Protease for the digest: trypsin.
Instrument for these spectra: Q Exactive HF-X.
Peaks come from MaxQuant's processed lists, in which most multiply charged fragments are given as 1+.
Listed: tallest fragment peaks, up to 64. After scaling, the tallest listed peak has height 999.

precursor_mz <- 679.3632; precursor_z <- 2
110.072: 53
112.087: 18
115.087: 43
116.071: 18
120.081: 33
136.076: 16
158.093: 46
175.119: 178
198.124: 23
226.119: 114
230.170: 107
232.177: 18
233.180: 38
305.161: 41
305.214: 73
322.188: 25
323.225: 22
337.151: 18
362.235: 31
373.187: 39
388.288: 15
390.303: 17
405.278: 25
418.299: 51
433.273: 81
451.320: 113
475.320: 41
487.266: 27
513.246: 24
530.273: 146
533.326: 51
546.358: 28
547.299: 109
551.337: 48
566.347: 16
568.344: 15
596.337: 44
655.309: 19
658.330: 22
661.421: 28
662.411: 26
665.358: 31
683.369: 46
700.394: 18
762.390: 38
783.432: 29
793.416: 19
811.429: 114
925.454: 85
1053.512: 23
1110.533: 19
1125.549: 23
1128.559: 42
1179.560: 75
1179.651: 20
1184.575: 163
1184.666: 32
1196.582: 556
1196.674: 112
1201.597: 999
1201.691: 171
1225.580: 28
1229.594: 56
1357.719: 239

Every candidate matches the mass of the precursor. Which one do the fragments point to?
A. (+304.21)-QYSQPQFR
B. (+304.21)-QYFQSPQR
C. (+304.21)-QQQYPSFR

Best fit: A
Matched b and y ion counts: 9 for A, 6 for B and 4 for C.

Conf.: 98%
Marked peaks: {"immonium R-NH3": 112.087, "immonium F": 120.081, "immonium Y": 136.076, "y1-NH3": 158.093, "y1": 175.119, "y2-NH3": 305.161, "cleaved tag": 305.214, "y2": 322.188, "y6-NH3^2": 373.187, "a1": 405.278, "b1": 433.273, "y4-NH3": 530.273, "y4": 547.299, "a2": 568.344, "b2": 596.337, "y5-NH3": 658.330, "b3-H2O": 665.358, "b3": 683.369, "y6": 762.390, "a4": 783.432, "b4-H2O": 793.416, "b4": 811.429, "y7": 925.454, "p": 1357.719}